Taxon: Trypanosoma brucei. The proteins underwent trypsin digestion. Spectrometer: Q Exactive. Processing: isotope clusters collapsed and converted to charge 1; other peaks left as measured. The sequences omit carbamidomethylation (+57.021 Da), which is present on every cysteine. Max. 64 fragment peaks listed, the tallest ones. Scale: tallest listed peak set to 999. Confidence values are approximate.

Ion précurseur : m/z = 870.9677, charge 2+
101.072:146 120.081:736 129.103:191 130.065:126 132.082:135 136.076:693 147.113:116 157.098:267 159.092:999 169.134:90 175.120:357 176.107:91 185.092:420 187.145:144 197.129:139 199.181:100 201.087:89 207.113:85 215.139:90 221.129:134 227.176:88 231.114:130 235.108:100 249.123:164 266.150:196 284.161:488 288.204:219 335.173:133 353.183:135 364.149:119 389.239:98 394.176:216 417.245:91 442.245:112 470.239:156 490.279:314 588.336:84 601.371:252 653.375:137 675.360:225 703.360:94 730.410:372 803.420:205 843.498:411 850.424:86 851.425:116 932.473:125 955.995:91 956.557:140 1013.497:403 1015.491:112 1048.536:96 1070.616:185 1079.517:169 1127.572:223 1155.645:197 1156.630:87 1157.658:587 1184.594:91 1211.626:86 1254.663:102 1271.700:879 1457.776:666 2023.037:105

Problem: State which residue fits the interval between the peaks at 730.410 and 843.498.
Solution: gap=113.088; residue=leucine or isoleucine (L/I); residue mass=113.084

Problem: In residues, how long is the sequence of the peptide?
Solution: Residues: 15.

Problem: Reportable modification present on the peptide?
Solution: No.

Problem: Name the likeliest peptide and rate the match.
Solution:
#1 SPVWNSNLIEALELR 99%

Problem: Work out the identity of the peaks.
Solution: 157.098 (a(2)); 159.092 (immonium W); 169.134 (internal PV-CO); 175.120 (y(1)); 185.092 (b(2)); 197.129 (internal PV); 199.181 (internal LI-CO); 201.087 (internal EA); 227.176 (internal LI); 266.150 (b(3)-H2O); 284.161 (b(3)); 288.204 (y(2)); 417.245 (y(3)); 442.245 (a(4)); 470.239 (b(4)); 601.371 (y(5)); 730.410 (y(6)); 843.498 (y(7)); 1070.616 (y(9)); 1157.658 (y(10)); 1254.663 (y(11)-NH3); 1271.700 (y(11)); 1457.776 (y(12))

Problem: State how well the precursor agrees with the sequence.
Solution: Taking 870.9676 as the calculated m/z, the error equals +0.1 ppm.

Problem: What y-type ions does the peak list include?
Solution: y1, y2, y3, y5, y6, y7, y9, y10, y11 and y12.

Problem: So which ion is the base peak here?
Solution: m/z 159.092 is labelled immonium W, which refers to the immonium ion of tryptophan.